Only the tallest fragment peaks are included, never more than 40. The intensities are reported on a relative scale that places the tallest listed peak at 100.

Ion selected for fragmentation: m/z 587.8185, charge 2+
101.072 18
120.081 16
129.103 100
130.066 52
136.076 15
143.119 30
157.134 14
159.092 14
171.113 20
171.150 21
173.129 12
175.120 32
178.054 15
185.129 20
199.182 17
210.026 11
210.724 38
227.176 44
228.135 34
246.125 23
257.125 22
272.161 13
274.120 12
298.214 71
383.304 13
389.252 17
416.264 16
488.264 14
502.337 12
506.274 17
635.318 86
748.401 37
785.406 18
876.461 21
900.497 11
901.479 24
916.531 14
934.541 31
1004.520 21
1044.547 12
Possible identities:
#1 GLGAQLPEAYR, probability 98%
Modified residues: none
Elemental formula: C52H83N15O16
Calculated mass: 1173.6142 Da
Bonds covered: 6 of 10
Source protein: Large ribosomal subunit protein bL28m (mRpL28, Q9VMX0)
Protein's organism: Drosophila melanogaster
Precursor neutral mass: 1173.622 Da
Labelled peaks:
| m/z | ion |
|---|---|
| 635.318 | y(5) |
| 748.401 | y(6) |
| 228.135 | b(3) |
| 175.120 | y(1) |
| 143.119 | a(2) |
| 257.125 | int GAQ |
| 1004.520 | y(9) |
| 876.461 | y(7) |
| 171.113 | b(2) |
| 101.072 | imm Q |
| 136.076 | imm Y |

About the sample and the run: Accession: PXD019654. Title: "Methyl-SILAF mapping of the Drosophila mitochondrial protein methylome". Sample source (organism): Drosophila melanogaster. Proteins were proteolysed with trypsin. The fragments were produced by HCD.